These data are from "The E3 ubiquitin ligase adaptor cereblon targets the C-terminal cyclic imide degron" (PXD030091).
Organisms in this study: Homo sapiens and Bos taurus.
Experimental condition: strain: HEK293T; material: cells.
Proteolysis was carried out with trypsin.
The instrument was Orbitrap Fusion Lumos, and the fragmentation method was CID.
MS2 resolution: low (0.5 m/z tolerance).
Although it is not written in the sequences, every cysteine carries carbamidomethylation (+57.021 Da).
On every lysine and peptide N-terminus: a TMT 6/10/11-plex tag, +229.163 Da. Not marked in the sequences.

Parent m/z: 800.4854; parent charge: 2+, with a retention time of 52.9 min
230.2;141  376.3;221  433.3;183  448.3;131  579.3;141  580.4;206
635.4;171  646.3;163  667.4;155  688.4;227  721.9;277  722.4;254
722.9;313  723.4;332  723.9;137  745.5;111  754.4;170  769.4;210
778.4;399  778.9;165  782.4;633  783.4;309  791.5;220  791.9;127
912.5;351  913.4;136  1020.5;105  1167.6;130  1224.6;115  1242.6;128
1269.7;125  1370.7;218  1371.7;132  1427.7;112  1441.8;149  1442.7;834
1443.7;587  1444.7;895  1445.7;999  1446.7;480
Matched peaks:
376.3 y1
433.3 y2
580.4 y3
667.4 y4
754.4 y5
912.5 y7
1269.7 y8
635.4 y8^2
688.4 b2
745.5 b3
1020.5 b6
1167.6 b7
1224.6 b8
791.5 prec-H2O^2
913.4 y7 iso1
Peptide: TKGTSSFGK
How sure: confident
Molecular formula: C63[13C]12H125N14[15N]3O20
Error: -2.4 ppm
Share of listed intensity explained: 24%
Bond coverage: 8 of 8
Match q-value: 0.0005
Residues the ladder does not order: none